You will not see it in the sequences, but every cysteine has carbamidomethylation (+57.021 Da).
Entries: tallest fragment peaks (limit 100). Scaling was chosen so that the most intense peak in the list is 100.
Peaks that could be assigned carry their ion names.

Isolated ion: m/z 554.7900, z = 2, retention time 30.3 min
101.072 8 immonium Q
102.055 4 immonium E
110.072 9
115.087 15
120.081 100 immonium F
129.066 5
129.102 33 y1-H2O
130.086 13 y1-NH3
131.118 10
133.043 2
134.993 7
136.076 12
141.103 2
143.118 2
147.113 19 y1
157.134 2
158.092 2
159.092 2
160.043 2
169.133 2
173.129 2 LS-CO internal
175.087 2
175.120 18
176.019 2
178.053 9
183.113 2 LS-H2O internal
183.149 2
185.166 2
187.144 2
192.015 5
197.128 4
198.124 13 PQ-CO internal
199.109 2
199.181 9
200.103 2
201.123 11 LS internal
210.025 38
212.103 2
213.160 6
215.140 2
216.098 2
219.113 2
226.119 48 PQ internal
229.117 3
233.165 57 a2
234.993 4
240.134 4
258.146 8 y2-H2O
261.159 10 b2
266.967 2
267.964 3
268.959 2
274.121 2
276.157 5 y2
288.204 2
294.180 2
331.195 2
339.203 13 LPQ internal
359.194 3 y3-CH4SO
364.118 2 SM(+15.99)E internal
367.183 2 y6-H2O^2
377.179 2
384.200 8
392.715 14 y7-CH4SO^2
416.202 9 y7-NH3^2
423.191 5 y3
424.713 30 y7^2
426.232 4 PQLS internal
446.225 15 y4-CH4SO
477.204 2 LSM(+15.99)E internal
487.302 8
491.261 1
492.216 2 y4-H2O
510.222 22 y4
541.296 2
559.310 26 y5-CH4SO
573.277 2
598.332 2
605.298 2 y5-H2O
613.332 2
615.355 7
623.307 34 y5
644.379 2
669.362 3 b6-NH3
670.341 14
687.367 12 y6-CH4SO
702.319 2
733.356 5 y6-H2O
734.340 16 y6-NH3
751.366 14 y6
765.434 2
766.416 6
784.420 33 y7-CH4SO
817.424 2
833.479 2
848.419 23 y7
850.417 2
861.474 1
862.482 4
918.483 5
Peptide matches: {"FLPQLSM(+15.99)EK": "99%"}
Precursor error: +1.8 ppm
Backbone bonds with an ion: 7 of 8
Precursor neutral mass: 1107.565 Da
Order not fixed by the main ion series: F1-L2

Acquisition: The sample is from Homo sapiens. Experimental condition: material: ejaculated spermatozoa. Protease used: trypsin. Fragmentation technique: HCD.